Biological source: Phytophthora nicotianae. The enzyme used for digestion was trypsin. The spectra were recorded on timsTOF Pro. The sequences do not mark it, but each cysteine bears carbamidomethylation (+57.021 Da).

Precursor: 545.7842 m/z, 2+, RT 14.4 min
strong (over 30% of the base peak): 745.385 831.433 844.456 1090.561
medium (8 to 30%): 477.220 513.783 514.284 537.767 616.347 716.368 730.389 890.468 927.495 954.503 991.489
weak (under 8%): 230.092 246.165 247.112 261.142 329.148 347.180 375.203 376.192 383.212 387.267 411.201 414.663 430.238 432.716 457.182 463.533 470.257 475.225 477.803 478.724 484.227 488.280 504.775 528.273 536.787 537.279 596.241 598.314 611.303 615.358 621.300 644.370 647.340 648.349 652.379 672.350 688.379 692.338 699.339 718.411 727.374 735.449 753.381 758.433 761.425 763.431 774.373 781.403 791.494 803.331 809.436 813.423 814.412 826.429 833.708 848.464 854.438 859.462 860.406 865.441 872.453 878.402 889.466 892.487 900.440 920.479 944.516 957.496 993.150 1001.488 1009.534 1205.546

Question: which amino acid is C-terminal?
R = arginine.

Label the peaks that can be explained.
- 375.203: y(3)
- 488.280: y(4)
- 616.347: y(5)
- 745.385: y(6)
- 844.456: y(7)
- 991.489: y(8)
- 247.112: b(2)
- 475.225: b(4)
- 716.368: b(6)
- 727.374: y(6)-H2O
- 927.495: y(8)-CH4SO
- 699.339: b(6)-NH3
- 513.783: precursor-CH4SO 2+
- 536.787: precursor-H2O 2+
- 537.279: precursor-NH3 2+
- 1090.561: precursor

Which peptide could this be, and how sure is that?
VM[Oxidation]VEQLEAR (firm)
Apparently also in the isolation window: M[Oxidation]LTDNNLVR, 2+, precursor 546.28. Ions: y(5) 615.358, y(6) 730.389, y(7) 831.433, y(8) 944.516